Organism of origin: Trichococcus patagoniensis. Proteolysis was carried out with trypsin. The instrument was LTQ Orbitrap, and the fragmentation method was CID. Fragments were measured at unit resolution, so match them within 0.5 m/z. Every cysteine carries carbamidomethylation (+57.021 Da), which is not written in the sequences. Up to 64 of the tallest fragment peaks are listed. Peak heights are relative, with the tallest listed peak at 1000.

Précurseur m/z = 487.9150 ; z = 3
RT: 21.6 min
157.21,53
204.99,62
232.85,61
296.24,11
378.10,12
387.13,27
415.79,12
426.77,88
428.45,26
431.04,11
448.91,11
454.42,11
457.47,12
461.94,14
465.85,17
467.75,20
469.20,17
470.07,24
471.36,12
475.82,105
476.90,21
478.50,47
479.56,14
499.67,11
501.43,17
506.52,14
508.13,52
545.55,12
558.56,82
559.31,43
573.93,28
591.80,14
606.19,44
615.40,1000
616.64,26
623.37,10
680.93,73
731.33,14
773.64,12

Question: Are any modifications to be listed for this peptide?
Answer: Nope.

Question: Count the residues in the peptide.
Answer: A total of 13 residues.

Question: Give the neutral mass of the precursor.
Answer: (m/z − 1.00728) × 3 = 1460.723 Da.

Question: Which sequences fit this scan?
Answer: TMIDLDGTPNKEK - 99%

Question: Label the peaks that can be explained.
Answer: y10^2 = 558.56, y12^2 = 680.93, b2 = 232.85, b5 = 573.93, y11-18^2 = 606.19, a2 = 204.99, y11^2 or y5 = 615.40

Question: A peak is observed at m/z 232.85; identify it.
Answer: You are looking at b2 at m/z 232.85, which corresponds to the first 2 residues (TM), charge 1+.